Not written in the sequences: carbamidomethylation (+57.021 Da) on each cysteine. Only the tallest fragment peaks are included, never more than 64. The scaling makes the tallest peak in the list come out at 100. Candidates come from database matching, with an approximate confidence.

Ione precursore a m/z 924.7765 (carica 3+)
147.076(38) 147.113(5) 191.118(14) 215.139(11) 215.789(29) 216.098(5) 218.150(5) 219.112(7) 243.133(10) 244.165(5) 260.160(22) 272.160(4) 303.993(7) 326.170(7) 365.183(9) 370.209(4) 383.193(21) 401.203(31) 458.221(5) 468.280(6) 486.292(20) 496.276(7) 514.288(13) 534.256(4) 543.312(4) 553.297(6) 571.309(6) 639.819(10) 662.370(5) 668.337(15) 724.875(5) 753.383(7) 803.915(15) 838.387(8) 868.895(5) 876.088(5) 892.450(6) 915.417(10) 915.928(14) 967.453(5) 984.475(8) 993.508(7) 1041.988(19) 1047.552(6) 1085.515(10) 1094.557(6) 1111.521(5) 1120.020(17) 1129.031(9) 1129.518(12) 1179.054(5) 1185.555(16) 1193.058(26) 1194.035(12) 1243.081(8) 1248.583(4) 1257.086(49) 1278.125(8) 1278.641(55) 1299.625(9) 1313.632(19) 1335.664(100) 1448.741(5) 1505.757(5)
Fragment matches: 147.076 -> y1 | 260.160 -> y2 | 1120.020 -> y20 2+ | 219.112 -> b2 | 534.256 -> b5 | 1185.555 -> b11 | 984.475 -> b18 2+ | 1041.988 -> b19 2+ | 1085.515 -> b20 2+ | 1129.031 -> b21 2+ | 1193.058 -> b22 2+ | 1257.086 -> b23 2+ | 1313.632 -> b24 2+ | 243.133 -> y2-NH3 | 370.209 -> y3-H2O | 1111.521 -> y20-NH3 2+ | 868.895 -> b16-NH3 2+ | 1248.583 -> b23-NH3 2+ | 191.118 -> a2 | 326.170 -> internal EVP
Peptide: AFSEVPDRAPDGRPEETLDSSQQLQ, 90%
Mods: none | Molecular formula: C116H182N34O45 | Monoisotopic mass: 2771.2998 Da | Precursor mass error: +2.8 ppm | Intensity explained: 35% | Backbone bonds with an ion: 10 of 24 | Protein match: Transmembrane protein 119 (TMEM119, A0ABI0P505) | Protein positions: 163-187 | Organism: Bos taurus | Measured neutral mass: 2771.308 Da

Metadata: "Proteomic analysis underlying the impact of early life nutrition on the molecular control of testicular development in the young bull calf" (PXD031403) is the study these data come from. The sample was sourced from Bos taurus. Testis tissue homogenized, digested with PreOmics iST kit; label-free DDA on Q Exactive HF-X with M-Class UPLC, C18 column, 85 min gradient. Conditions of this sample: material: testes parenchyma. The digesting enzyme was trypsin. Fragmentation type: HCD.